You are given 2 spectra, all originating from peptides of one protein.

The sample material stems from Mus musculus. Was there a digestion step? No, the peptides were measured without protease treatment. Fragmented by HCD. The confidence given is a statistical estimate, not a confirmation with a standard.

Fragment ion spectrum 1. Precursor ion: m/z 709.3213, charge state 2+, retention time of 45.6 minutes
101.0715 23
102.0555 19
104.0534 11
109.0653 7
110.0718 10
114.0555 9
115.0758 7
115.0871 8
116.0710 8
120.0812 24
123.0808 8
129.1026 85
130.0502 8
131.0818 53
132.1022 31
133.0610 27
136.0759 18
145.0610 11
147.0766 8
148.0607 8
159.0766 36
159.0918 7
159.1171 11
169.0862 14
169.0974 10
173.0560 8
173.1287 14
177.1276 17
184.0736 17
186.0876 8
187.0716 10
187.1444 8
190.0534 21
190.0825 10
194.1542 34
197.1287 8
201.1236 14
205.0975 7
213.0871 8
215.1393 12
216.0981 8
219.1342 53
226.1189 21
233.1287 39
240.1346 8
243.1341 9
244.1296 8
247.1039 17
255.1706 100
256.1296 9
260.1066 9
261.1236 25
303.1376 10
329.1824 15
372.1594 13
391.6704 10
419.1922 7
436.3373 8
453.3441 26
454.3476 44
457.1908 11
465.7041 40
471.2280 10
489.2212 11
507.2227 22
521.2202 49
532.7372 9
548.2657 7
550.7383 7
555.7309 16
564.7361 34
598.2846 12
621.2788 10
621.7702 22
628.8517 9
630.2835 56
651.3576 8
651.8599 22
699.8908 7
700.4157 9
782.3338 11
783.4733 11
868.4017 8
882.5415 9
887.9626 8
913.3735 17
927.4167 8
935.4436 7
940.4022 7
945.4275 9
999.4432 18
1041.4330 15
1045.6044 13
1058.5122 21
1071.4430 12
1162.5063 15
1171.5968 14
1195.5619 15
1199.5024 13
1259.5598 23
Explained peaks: 132.1022 is y1, 219.1342 is y2, 868.4017 is y7, 999.4432 is y8, 1162.5063 is y9, 1259.5598 is y10, 630.2835 is y10++, 159.0766 is b2, 256.1296 is b3, 419.1922 is b4, 940.4022 is b8, 1071.4430 is b9, 1199.5024 is b10, 201.1236 is y2-H2O, 329.1824 is y3-H2O, 935.4436 is y8-CH4SO, 1195.5619 is y10-CH4SO, 598.2846 is y10-CH4SO++, 621.2788 is y10-H2O++, 621.7702 is y10-NH3++, 131.0818 is a2, 548.2657 is int. PYMR, 782.3338 is int. PYMRSM[Oxidation], 101.0715 is imm(Q), 104.0534 is imm(M), 136.0759 is imm(Y)
ID: SAPYMRSM[Oxidation]MQSL [0.95]

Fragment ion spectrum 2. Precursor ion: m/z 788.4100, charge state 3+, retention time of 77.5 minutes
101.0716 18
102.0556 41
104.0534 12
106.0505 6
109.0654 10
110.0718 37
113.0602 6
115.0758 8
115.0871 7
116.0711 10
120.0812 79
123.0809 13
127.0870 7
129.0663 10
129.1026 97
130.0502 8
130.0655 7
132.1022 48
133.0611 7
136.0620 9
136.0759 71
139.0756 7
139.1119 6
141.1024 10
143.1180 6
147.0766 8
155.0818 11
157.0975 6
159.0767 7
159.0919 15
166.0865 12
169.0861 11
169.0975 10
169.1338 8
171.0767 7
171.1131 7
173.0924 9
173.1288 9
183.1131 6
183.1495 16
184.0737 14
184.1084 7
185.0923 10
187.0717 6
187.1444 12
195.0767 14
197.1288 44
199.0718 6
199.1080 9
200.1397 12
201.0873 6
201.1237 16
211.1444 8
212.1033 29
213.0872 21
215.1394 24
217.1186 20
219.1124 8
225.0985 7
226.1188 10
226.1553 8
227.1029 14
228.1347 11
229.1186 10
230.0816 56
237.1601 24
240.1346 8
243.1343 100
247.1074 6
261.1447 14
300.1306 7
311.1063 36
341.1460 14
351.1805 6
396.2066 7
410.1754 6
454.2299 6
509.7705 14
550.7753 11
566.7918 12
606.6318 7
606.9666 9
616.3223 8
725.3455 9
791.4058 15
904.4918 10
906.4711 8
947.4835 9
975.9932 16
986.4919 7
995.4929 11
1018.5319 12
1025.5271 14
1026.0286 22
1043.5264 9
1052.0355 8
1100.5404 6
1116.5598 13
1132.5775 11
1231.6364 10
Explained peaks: 132.1022 is y1, 261.1447 is y2, 906.4711 is y7, 1231.6364 is y10, 616.3223 is y10++, 212.1033 is b2, 341.1460 is b3, 454.2299 is b4, 791.4058 is b7, 396.2066 is b7++, 904.4918 is b8, 1018.5319 is b9, 509.7705 is b9++, 1132.5775 is b10, 566.7918 is b10++, 995.4929 is b17++, 1052.0355 is b18++, 1116.5598 is b19++, 243.1343 is y2-H2O, 195.0767 is b2-NH3, 986.4919 is b17-H2O++, 1043.5264 is b18-NH3++, 184.1084 is a2, 101.0716 is imm(Q), 102.0556 is imm(E), 104.0534 is imm(M), 110.0718 is imm(H)
ID: NPEISHLLNNPDIM[Oxidation]RQTLEI [0.99]

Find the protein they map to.
Ubiquilin-2 (Ubqln2, Q9QZM0).

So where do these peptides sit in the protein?
NPEISHLLNNPDIMRQTLEI (229-248), SAPYMRSMMQSL (402-413).

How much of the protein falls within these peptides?
They cover 32 of 638 residues (5%).